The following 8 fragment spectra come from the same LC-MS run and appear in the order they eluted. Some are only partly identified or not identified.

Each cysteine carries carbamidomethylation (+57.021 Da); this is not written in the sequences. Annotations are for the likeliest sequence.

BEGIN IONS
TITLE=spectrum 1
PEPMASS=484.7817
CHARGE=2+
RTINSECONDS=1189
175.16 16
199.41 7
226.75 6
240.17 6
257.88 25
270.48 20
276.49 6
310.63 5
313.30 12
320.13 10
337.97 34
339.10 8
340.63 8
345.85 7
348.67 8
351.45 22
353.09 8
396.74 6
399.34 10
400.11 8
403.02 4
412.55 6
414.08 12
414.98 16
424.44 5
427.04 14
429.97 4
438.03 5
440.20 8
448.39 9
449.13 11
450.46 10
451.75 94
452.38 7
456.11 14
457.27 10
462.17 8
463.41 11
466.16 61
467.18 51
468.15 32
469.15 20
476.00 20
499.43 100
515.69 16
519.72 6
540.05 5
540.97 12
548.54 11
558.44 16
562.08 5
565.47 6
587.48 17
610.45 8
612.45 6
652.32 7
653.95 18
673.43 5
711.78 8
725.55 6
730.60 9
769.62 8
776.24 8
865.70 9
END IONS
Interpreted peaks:
175.16,y1
499.43,y5
612.45,y6
240.17,b2-18
452.38,b4-18
476.00,p-18^2
Candidate: EQVLPGAVR, probability 95%
Mods: none
Formula: C42H73N13O13
Mass error: +3.9 ppm
From protein: Transketolase (C8U37_12017, A0A2T5ID67)

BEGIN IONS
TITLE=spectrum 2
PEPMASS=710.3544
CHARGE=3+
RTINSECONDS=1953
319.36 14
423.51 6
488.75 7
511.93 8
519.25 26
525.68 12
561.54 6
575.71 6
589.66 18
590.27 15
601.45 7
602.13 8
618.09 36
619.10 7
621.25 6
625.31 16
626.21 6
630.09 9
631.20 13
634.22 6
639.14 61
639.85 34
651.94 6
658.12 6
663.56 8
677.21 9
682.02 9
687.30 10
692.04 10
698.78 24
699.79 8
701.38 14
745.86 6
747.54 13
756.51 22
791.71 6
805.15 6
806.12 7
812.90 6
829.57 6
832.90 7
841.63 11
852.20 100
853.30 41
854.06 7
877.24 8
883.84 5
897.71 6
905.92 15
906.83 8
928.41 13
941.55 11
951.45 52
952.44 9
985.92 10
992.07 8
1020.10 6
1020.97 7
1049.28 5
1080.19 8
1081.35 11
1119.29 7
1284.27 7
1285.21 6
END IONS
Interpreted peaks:
319.36,y3
519.25,y5
618.09,y6
852.20,y8
951.45,y9
928.41,y17^2
985.92,y18^2
1049.28,b10
525.68,b10^2
589.66,b11^2
639.14,b12^2
756.51,b14^2
806.12,b15^2
841.63,b16^2
905.92,b17^2
941.55,b18^2
992.07,b19^2
687.30,y7-18
747.54,b14-18^2
619.10,y6+i
853.30,y8+i
952.44,y9+i
Candidate: SADKAKEDGFEVFSVAEATK, probability 99%
Mods: none
Formula: C93H145N23O34
Mass error: +4.2 ppm
From protein: Ketol-acid reductoisomerase (NADP(+)) (ilvC, A0A2T5IKW6)

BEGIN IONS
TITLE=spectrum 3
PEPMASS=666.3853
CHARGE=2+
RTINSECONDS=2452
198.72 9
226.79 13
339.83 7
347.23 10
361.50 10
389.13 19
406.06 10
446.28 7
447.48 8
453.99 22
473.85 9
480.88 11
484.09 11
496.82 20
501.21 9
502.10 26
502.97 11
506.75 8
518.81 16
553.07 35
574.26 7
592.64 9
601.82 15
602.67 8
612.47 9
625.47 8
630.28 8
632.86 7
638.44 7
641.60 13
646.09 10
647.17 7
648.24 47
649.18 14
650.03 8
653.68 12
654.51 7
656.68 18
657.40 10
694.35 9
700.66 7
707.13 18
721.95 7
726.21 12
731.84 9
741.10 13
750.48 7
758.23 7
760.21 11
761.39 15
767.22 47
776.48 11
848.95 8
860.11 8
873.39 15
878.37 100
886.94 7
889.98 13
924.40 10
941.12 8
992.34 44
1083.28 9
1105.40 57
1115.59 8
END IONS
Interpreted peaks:
347.23,y3
878.37,y8
992.34,y9
496.82,y9^2
1105.40,y10
553.07,y10^2
226.79,b2
339.83,b3
453.99,b4
502.10,y5-17
648.24,b6-18
657.40,p-18^2
502.97,y5-17+i
Candidate: LLINPDFTASLK, probability 90%
Mods: none
Formula: C62H102N14O18
Mass error: +4.8 ppm
From protein: PTS system D-fructose-specific IIA component (F1P-forming) (Frc family) /PTS system D-fructose-specific IIB component (F1P-forming) (Frc family) /PTS system D-fructose-specific IIC component (F1P-f... (C8U37_1321, A0A2T5I8B6)

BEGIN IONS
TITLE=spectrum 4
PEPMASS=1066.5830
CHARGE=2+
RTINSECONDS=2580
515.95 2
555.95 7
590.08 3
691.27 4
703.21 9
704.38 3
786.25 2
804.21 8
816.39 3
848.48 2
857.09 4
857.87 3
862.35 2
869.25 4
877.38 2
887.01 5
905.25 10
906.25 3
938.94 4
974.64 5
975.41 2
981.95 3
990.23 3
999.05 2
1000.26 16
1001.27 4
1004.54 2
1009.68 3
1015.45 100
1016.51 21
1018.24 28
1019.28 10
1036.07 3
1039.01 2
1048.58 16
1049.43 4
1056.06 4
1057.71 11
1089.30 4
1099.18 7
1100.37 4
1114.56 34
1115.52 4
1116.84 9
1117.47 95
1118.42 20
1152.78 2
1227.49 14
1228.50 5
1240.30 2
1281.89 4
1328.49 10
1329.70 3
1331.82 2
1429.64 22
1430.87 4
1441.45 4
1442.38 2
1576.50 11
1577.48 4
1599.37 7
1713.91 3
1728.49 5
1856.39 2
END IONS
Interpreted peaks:
691.27,y6
1015.45,y9
1114.56,y10
1227.49,y11
1429.64,y13
1576.50,y14
1713.91,y15
938.94,y16^2
555.95,b5
703.21,b6
905.25,b8
1018.24,b9
1117.47,b10
1441.45,b13
1000.26,b9-18
877.38,a8
1328.49,y12 or b12
1057.71,p-18^2
704.38,b6+i
906.25,b8+i
1001.27,b9-18+i
1016.51,y9+i
1019.28,b9+i
1115.52,y10+i
1118.42,b10+i
1228.50,y11+i
1442.38,b13+i
1577.48,y14+i
Candidate: IAAYHFTTLVPNLGMVQTR, probability 99%
Mods: none
Formula: C97H154N26O26S
Mass error: +12.5 ppm
From protein: GTPase Obg (obg, A0A2T5IKC8)

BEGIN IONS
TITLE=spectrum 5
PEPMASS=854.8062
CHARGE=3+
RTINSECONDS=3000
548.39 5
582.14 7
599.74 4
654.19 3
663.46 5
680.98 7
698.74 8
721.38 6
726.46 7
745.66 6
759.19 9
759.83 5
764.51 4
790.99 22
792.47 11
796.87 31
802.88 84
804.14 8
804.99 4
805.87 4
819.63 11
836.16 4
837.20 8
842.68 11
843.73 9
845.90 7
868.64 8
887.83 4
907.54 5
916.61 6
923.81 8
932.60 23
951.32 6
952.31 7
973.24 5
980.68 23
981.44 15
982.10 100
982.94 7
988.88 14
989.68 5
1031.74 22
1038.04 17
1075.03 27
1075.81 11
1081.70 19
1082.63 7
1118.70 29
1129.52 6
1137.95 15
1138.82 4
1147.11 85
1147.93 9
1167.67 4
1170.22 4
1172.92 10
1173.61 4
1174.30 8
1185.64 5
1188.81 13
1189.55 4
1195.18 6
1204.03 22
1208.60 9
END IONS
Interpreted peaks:
680.98,y14^2
868.64,y17^2
932.60,y18^2
982.10,y19^2
1031.74,y20^2
1075.03,y21^2
1118.70,y22^2
1147.11,y23^2
1204.03,y24^2
802.88,y24^3
1208.60,b25^2
796.87,y24-18^3
1185.64,b12-17
792.47,b17-18^2
Candidate: GVIGSSVVQVFELGAASTGLNEKTAK, probability 90%
Mods: none
Formula: C112H188N30O38
Mass error: +10.4 ppm
From protein: NADPH-dependent 2,4-dienoyl-CoA reductase/sulfur reductase-like enzyme (C8U37_10848, A0A2T5IKY5)

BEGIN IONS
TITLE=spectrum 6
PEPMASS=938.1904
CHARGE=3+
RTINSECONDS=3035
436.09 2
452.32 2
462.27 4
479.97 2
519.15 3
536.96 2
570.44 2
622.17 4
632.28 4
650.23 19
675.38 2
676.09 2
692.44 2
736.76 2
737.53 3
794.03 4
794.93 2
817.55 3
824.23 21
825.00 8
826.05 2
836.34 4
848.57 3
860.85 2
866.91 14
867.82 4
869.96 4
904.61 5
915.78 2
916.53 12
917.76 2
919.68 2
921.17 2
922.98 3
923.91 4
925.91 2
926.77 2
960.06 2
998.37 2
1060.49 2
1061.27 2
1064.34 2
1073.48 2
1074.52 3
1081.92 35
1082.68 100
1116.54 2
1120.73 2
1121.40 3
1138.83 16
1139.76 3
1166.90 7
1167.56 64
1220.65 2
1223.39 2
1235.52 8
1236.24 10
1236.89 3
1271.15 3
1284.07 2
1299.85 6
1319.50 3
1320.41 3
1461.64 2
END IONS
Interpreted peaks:
692.44,y6
1081.92,y19^2
1138.83,y20^2
1167.56,y21^2
824.23,y22^3
1271.15,y23^2
1299.85,y24^2
866.91,y24^3
650.23,b7
462.27,b5-18
Candidate: TLGAHGIPAFVFESLRPTPELSFAVR, probability 90%
Mods: none
Formula: C131H202N34O35
Mass error: +15.0 ppm
From protein: Phosphoglucomutase (C8U37_106131, A0A2T5IMG8)

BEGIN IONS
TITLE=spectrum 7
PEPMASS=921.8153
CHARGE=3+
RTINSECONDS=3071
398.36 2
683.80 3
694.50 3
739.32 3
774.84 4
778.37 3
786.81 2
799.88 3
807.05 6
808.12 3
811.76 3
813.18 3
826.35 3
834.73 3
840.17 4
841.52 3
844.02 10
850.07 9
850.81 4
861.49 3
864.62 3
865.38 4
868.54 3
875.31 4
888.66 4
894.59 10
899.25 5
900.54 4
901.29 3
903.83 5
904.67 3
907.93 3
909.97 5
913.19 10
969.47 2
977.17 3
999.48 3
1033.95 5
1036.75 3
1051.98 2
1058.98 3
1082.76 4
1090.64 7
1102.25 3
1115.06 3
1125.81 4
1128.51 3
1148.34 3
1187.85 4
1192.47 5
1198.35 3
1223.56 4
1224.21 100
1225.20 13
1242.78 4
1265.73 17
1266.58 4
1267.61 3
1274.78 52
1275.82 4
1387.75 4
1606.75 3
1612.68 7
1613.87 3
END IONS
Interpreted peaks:
1612.68,y14
807.05,y14^2
864.62,y15^2
1033.95,y18^2
1090.64,y19^2
1274.78,y23^2
850.07,y23^3
1036.75,b10
1265.73,y23-18^2
1224.21,y22^2 or b22^2
1613.87,y14+i
Candidate: SKTPVAIIILDGFGWRNEM[Oxidation]MGNAVK, probability 45% or SKTPVAIIILDGFGWRNEMM[Oxidation]GNAVK, probability 45%
Localization is not certain.
From protein: 2,3-bisphosphoglycerate-independent phosphoglycerate mutase (gpmI, A0A2T5IN72)

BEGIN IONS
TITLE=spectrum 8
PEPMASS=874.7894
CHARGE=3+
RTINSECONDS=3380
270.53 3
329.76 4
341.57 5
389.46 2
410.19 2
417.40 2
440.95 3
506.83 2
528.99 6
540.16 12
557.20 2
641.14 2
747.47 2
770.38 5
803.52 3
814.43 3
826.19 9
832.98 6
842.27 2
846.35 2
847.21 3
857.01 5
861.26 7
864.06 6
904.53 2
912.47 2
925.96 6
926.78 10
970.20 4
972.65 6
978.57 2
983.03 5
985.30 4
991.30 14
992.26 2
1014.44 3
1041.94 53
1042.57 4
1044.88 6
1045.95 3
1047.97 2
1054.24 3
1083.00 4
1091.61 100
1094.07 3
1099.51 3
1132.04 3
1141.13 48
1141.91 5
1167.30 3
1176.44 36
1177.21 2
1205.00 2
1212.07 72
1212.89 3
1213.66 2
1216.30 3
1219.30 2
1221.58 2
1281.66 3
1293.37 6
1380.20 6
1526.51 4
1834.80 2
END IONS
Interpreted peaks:
1293.37,y11
747.47,y13^2
861.26,y15^2
926.78,y16^2
991.30,y17^2
1041.94,y18^2
1091.61,y19^2
1141.13,y20^2
1176.44,y21^2
1212.07,y22^2
440.95,b5
540.16,b6
770.38,b8
832.98,b16^2
925.96,b18^2
1132.04,y20-18^2
Candidate: AQAAVVTEMDLLSTYAADLQDKIR, probability 99%
Mods: none
Formula: C113H188N30O39S
Mass error: +3.5 ppm
From protein: Phosphomannomutase (C8U37_10129, A0A2T5IQT0)

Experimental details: The analysed material came from Trichococcus patagoniensis. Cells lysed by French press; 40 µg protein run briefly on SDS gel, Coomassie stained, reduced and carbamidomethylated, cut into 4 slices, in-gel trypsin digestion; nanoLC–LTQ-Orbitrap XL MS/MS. Conditions of this sample: strain: DSM 18806T; material: cells; treatment: growth at 0 °C; extract: French press lysate, in-gel tryptic digest; fraction: gel slice b. The digesting enzyme was trypsin. Method used for fragmentation: CID. Fragment m/z values are accurate only to about 0.5.